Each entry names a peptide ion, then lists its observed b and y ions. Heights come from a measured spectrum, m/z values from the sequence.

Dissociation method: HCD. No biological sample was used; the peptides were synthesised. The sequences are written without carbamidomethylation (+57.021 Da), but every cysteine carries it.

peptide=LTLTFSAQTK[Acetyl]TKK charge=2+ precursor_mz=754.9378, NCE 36
- mz:147.113 int:15 y1+
- mz:215.139 int:90 b2+
- mz:275.208 int:14 y2+
- mz:376.255 int:26 y3+
- mz:429.271 int:16 b4+
- mz:467.272 int:8 y8++
- mz:540.806 int:18 y9++
- mz:546.361 int:24 y4+
- mz:591.330 int:25 y10++
- mz:647.409 int:45 y5+
- mz:647.872 int:5 y11++
- mz:775.467 int:24 y6+
- mz:846.504 int:42 y7+
- mz:933.536 int:100 y8+
- mz:1080.605 int:78 y9+
- mz:1181.652 int:72 y10+
- mz:1294.737 int:19 y11+

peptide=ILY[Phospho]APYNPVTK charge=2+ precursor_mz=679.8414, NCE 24
- mz:147.113 int:3 y1+
- mz:227.175 int:43 b2+
- mz:248.160 int:5 y2+
- mz:409.724 int:6 y7++
- mz:444.282 int:14 y4+
- mz:470.205 int:46 b3+
- mz:541.242 int:46 b4+
- mz:558.325 int:6 y5+
- mz:566.757 int:3 y9++
- mz:623.299 int:48 y10++
- mz:638.295 int:1 b5+
- mz:721.388 int:3 y6+
- mz:818.441 int:83 y7+
- mz:889.478 int:39 y8+
- mz:915.401 int:7 b7+
- mz:1111.522 int:2 b9+
- mz:1132.507 int:100 y9+
- mz:1212.570 int:1 b10+
- mz:1245.592 int:4 y10+

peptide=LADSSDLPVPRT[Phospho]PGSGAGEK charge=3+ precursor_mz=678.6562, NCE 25
- mz:147.113 int:4 y1+
- mz:185.128 int:25 b2+
- mz:300.155 int:11 b3+
- mz:387.187 int:4 b4+
- mz:474.219 int:2 b5+
- mz:520.232 int:27 y10++
- mz:568.758 int:22 y11++
- mz:589.246 int:8 b6+
- mz:666.819 int:73 y13++
- mz:702.330 int:23 b7+
- mz:723.361 int:19 y14++
- mz:780.875 int:19 y15++
- mz:824.391 int:26 y16++
- mz:867.907 int:26 y17++
- mz:898.452 int:3 b9+
- mz:925.420 int:100 y18++
- mz:960.939 int:33 y19++
- mz:1136.510 int:5 y11+
- mz:1332.631 int:2 y13+

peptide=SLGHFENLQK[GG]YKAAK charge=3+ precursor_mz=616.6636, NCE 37
- mz:147.113 int:85 y1+
- mz:201.123 int:66 b2+
- mz:218.150 int:66 y2+
- mz:258.145 int:16 b3+
- mz:289.187 int:96 y3+
- mz:393.182 int:8 b7++
- mz:395.204 int:57 b4+
- mz:417.282 int:54 y4+
- mz:532.317 int:10 y8++
- mz:542.272 int:35 b5+
- mz:580.345 int:92 y5+
- mz:589.338 int:10 y9++
- mz:671.315 int:44 b6+
- mz:727.394 int:18 y11++
- mz:785.358 int:100 b7+
- mz:822.483 int:79 y6+
- mz:824.434 int:13 y13++
- mz:898.442 int:32 b8+
- mz:950.542 int:30 y7+
- mz:1026.500 int:22 b9+
- mz:1063.626 int:10 y8+
- mz:1177.669 int:13 y9+

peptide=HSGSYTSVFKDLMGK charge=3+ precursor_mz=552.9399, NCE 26
- mz:147.113 int:26 y1+
- mz:204.134 int:40 y2+
- mz:225.098 int:41 b2+
- mz:335.175 int:16 y3+
- mz:346.194 int:4 y6++
- mz:419.728 int:37 y7++
- mz:448.259 int:21 y4+
- mz:469.262 int:12 y8++
- mz:512.778 int:18 y9++
- mz:532.215 int:25 b5+
- mz:563.286 int:49 y5+
- mz:605.280 int:47 b11++
- mz:633.263 int:14 b6+
- mz:661.822 int:16 b12++
- mz:691.381 int:56 y6+
- mz:716.861 int:58 y13++
- mz:720.295 int:38 b7+
- mz:727.343 int:12 b13++
- mz:755.853 int:5 b14++
- mz:760.377 int:98 y14++
- mz:819.363 int:37 b8+
- mz:838.449 int:100 y7+
- mz:937.518 int:17 y8+
- mz:966.432 int:15 b9+
- mz:1024.550 int:22 y9+
- mz:1125.597 int:4 y10+

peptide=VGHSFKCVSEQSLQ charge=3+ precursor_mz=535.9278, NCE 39
- mz:147.076 int:100 y1+
- mz:157.097 int:1 b2+
- mz:260.160 int:6 y2+
- mz:294.156 int:22 b3+
- mz:381.188 int:11 b4+
- mz:408.695 int:4 b7++
- mz:458.229 int:2 b8++
- mz:501.745 int:3 b9++
- mz:528.257 int:9 b5+
- mz:566.266 int:4 b10++
- mz:630.296 int:2 b11++
- mz:656.352 int:3 b6+
- mz:816.382 int:3 b7+
- mz:915.451 int:4 b8+
- mz:1002.483 int:2 b9+
- mz:1131.525 int:2 b10+

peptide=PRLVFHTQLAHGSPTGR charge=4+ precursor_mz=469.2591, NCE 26
- mz:175.119 int:10 y1+
- mz:215.624 int:35 y4++
- mz:333.188 int:10 y3+
- mz:356.180 int:15 y7++
- mz:375.724 int:25 b6++
- mz:421.218 int:15 y12+++
- mz:426.248 int:10 b7++
- mz:430.241 int:100 y4+
- mz:434.247 int:35 b11+++
- mz:448.241 int:10 y9++
- mz:453.254 int:40 b12+++
- mz:466.314 int:10 b4+
- mz:482.265 int:50 b13+++
- mz:490.277 int:15 b8++
- mz:503.264 int:10 y14+++
- mz:512.270 int:10 y10++
- mz:517.273 int:20 y5+
- mz:546.819 int:25 b9++
- mz:562.794 int:50 y11++
- mz:574.294 int:60 y6+
- mz:582.338 int:55 b10++
- mz:613.382 int:35 b5+
- mz:631.323 int:10 y12++
- mz:650.867 int:5 b11++
- mz:679.378 int:5 b12++
- mz:711.353 int:10 y7+
- mz:722.894 int:5 b13++
- mz:750.441 int:5 b6+

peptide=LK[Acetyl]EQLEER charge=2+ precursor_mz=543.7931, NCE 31
- mz:175.119 int:14 y1+
- mz:284.197 int:35 b2+
- mz:304.162 int:14 y2+
- mz:413.239 int:10 b3+
- mz:433.204 int:11 y3+
- mz:487.251 int:20 y7++
- mz:546.288 int:12 y4+
- mz:674.347 int:23 y5+
- mz:803.389 int:100 y6+
- mz:973.495 int:21 y7+

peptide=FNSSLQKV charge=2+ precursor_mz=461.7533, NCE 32
- mz:118.086 int:37 y1+
- mz:246.181 int:98 y2+
- mz:262.119 int:81 b2+
- mz:349.151 int:9 b3+
- mz:374.240 int:30 y3+
- mz:487.324 int:24 y4+
- mz:574.356 int:29 y5+
- mz:661.388 int:100 y6+
- mz:677.325 int:7 b6+
- mz:775.431 int:71 y7+

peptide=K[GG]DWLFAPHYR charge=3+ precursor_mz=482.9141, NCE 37
- mz:175.119 int:18 y1+
- mz:238.124 int:15 y3++
- mz:272.629 int:2 b3++
- mz:286.651 int:30 y4++
- mz:322.169 int:6 y5++
- mz:338.182 int:18 y2+
- mz:358.172 int:10 b2+
- mz:395.703 int:3 y6++
- mz:452.245 int:2 y7++
- mz:475.241 int:27 y3+
- mz:544.251 int:12 b3+
- mz:572.294 int:100 y4+
- mz:643.331 int:39 y5+
- mz:657.336 int:14 b4+
- mz:790.399 int:54 y6+
- mz:804.404 int:3 b5+
- mz:903.484 int:18 y7+
- mz:1089.563 int:4 y8+
- mz:1204.590 int:2 y9+

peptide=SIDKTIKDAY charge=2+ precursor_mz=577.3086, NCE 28
- mz:182.081 int:55 y1+
- mz:201.123 int:56 b2+
- mz:253.118 int:28 y2+
- mz:316.150 int:22 b3+
- mz:368.145 int:6 y3+
- mz:393.740 int:2 b7++
- mz:419.737 int:16 y7++
- mz:444.245 int:13 b4+
- mz:451.253 int:41 b8++
- mz:477.251 int:68 y8++
- mz:486.772 int:67 b9++
- mz:496.240 int:42 y4+
- mz:533.793 int:12 y9++
- mz:545.293 int:22 b5+
- mz:609.324 int:28 y5+
- mz:658.377 int:26 b6+
- mz:710.372 int:55 y6+
- mz:786.472 int:14 b7+
- mz:838.467 int:31 y7+
- mz:901.499 int:21 b8+
- mz:953.494 int:100 y8+
- mz:972.536 int:19 b9+

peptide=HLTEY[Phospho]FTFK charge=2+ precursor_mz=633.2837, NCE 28
- mz:147.113 int:16 y1+
- mz:251.150 int:72 b2+
- mz:294.181 int:12 y2+
- mz:352.198 int:4 b3+
- mz:395.229 int:7 y3+
- mz:481.241 int:3 b4+
- mz:486.697 int:2 b7++
- mz:542.297 int:4 y4+
- mz:724.270 int:5 b5+
- mz:785.327 int:7 y5+
- mz:871.339 int:6 b6+
- mz:914.370 int:9 y6+
- mz:972.386 int:7 b7+
- mz:1015.417 int:100 y7+
- mz:1119.455 int:7 b8+
- mz:1128.501 int:35 y8+